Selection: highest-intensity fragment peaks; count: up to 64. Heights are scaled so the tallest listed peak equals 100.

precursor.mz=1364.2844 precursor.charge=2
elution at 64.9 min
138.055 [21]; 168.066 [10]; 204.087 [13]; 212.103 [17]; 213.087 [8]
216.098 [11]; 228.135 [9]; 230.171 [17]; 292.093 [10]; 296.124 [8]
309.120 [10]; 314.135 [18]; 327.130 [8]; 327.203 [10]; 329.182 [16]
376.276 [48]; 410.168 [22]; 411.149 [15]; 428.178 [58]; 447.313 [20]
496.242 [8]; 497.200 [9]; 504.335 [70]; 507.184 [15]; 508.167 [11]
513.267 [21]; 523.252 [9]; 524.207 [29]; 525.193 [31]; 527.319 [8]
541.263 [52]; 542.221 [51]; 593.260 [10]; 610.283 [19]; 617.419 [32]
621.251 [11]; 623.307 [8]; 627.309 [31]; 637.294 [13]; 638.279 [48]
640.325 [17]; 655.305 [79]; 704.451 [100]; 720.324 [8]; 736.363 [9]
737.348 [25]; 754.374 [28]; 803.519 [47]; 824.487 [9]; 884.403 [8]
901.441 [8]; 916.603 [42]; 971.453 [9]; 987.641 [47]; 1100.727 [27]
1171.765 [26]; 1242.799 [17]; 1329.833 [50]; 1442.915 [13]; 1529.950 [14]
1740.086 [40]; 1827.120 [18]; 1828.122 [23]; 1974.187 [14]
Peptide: NPDTNIVFSPLSISAALALVSLGAK[TMT6plex]
Certainty: possible, 50%
Runners-up: NPDTNIVFSPLSISAALAIVSLGAK[TMT6plex] (possible, 50%)
Leucine and isoleucine cannot be told apart here.
Observed mass: 2726.554 Da
Peak annotations (first sequence): y1 376.276, y2 447.313, y3 504.335, y4 617.419, y5 704.451, y6 803.519, y7 916.603, y8 987.641, y9 1100.727, y10 1171.765, y11 1242.799, y12 1329.833, y13 1442.915, y14 1529.950, y16 1740.086, y17 1827.120, y18 1974.187, b2 212.103, b3 327.130, b4 428.178, b5 542.221, b6 655.305, b7 754.374, b8 901.441, b3-H2O 309.120, b4-H2O 410.168, b4-NH3 411.149, b5-H2O 524.207, b5-NH3 525.193, b6-H2O 637.294, b6-NH3 638.279, b7-H2O 736.363, b7-NH3 737.348, b9-NH3 971.453, a6 627.309, internal PD 213.087, internal TN 216.098, internal NI 228.135, internal PDT-H2O 296.124, internal PDT 314.135, internal NIV 327.203, internal TNI 329.182, internal PDTNI 541.263, cleaved tag 230.171, y17 13C 1828.122

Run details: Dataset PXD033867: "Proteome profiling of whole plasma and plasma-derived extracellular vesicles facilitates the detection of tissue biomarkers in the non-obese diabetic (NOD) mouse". The biological source of the sample is Mus musculus. Plasma from pre-diabetic NOD mice (a type 1 diabetes model) was profiled as whole depleted plasma and as plasma-derived extracellular vesicle fractions. The aim was to test whether parallel analysis increases proteome depth and helps find tissue-enriched proteins. Sample conditions: strain: NOD; fraction: HiRIEF fraction 02. For digestion, trypsin was used. For these measurements the instrument was Q Exactive HF and fragmentation was done by HCD.